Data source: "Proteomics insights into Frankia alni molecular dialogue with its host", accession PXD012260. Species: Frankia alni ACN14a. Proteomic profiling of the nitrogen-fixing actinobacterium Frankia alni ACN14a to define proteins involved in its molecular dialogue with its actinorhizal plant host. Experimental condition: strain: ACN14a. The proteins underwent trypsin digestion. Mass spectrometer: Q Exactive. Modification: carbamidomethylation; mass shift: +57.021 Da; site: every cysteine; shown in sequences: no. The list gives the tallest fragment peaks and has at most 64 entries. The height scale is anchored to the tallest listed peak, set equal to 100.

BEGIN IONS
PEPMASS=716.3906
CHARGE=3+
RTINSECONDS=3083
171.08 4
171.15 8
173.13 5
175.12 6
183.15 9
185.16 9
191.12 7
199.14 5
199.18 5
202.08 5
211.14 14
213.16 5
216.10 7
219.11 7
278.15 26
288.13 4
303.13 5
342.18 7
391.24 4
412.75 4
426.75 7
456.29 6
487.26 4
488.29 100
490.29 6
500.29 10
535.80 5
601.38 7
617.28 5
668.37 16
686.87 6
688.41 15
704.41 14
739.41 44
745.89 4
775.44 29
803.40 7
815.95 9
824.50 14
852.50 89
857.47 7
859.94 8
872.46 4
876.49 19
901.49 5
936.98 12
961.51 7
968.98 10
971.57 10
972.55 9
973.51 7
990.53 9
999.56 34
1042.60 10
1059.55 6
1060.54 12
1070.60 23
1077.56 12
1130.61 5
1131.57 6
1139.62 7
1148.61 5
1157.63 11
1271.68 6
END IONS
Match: VVTRPDAIFASNTSSIPIMK
Probability correct: 99%
Other contenders: -
Precursor mass error: +2.0 ppm
Intensity explained: 80%
Cleavages seen: 15 of 19
Protein match: 3-hydroxybutyryl-CoA dehydrogenase (Beta-hydroxybutyryl-CoA dehydrogenase) (BHBD) (FRAAL1983, Q0RPA0)
Taxon: Frankia alni
Precursor neutral mass: 2146.150 Da
Order taken from the database: T3-R4, P5-D6, M19-K20
What each peak is:
171.15 a2
183.15 internal-IP-CO
191.12 internal-FA-CO
199.14 b2
202.08 internal-SN
211.14 internal-IP
216.10 internal-NT
219.11 internal-FA
278.15 y2
303.13 internal-SNT
342.18 internal-PIM
391.24 y3
426.75 b8++
456.29 b4
488.29 y4
500.29 b9++
535.80 b10++
601.38 y5
668.37 b6
686.87 b13++
688.41 y6
739.41 b7
775.44 y7
824.50 a8
852.50 b8
876.49 y8
971.57 a9
973.51 y9-NH3
990.53 y9
999.56 b9
1042.60 a10
1059.55 y10-H2O
1060.54 y10-NH3
1070.60 b10
1077.56 y10
1131.57 y11-NH3
1139.62 b11-H2O
1148.61 y11
1157.63 b11
1271.68 b12